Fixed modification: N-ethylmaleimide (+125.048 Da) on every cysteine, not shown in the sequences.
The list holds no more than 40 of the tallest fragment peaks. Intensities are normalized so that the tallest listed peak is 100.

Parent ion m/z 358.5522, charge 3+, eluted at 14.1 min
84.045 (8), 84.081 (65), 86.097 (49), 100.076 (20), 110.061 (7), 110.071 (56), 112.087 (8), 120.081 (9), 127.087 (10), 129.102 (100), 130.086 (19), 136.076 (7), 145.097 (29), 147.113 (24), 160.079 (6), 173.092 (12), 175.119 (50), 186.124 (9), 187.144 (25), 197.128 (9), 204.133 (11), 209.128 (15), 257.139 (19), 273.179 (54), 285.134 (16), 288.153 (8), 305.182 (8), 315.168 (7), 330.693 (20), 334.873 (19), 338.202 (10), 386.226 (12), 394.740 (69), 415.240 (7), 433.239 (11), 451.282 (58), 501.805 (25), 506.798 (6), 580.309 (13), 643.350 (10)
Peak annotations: y1 175.12; y4^2+ 273.18; y5^2+ 330.69; y6^2+ 394.74; y7^2+ 451.28; y8^2+ 501.81; y8^3+ 334.87; b2 173.09; y3-NH3 415.24; y5-NH3 643.35; y6-NH3^2+ 386.23; a2 145.10; imm(K-NH3) 84.08; imm(L/I) 86.10; imm(R-NH3) 112.09
Leading candidate: ATLKDITRR
Est. probability: 0.99
Next best: nothing close
Modifications: none | Formula: C45H84N16O14 | Calculated mass: 1072.6353 Da | Precursor mass error: -0.5 ppm | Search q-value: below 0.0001 | Order not fixed by the main ion series: I6-R8

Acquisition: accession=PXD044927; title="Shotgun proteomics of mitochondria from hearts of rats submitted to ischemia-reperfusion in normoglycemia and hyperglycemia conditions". The sample comes from Rattus norvegicus. Protease for the digest: trypsin. Acquisition instrument: Q Exactive HF.